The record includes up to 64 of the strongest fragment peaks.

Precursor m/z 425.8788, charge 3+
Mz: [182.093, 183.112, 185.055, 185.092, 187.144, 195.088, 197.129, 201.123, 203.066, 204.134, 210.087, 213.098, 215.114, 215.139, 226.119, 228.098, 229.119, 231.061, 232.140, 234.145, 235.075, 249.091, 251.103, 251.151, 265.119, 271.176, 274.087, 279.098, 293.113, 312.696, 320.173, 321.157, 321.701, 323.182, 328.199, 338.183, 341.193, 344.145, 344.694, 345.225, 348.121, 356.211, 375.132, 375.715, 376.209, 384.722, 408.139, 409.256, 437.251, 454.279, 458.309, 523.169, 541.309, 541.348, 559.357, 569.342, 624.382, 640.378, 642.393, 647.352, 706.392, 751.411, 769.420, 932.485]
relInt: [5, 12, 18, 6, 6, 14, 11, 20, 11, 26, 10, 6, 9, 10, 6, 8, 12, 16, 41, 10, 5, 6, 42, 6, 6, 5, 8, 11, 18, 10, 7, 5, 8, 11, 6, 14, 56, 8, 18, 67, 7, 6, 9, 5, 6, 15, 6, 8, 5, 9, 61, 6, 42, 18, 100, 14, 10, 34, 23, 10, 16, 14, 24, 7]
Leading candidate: IDDYEVSIHGK
Estimated confidence: 99%
Runners-up: -
Elemental formula: C56H86N14O20
Calculated monoisotopic mass: 1274.6143 Da
Matched intensity: 30%
Cleavages seen: 8 of 10
Taxon: Chlorobaculum tepidum
Precursor neutral mass: 1274.615 Da
Fragment annotation: 201.123 [a2], 204.134 [y2], 229.119 [b2], 320.173 [internal SIH-H2O], 323.182 [y3-H2O], 338.183 [internal SIH], 341.193 [y3], 344.145 [b3], 376.209 [y7-H2O++], 408.139 [internal DYE], 437.251 [y4-NH3], 454.279 [y4], 523.169 [internal DDYE], 541.309 [y5], 640.378 [y6], 751.411 [y7-H2O], 769.420 [y7], 932.485 [y8]
Probable co-eluting peptide: GSM[Oxidation]TLLGR, charge 2, m/z 425.73; its peaks: 232.140 [y2], 345.225 [y3], 458.309 [y4], 559.357 [y5], 706.392 [y6]

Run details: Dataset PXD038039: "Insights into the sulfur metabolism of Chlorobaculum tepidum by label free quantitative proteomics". Organism: Chlorobaculum tepidum TLS. Digestion of the proteins employed trypsin. Peptide fragmentation: HCD.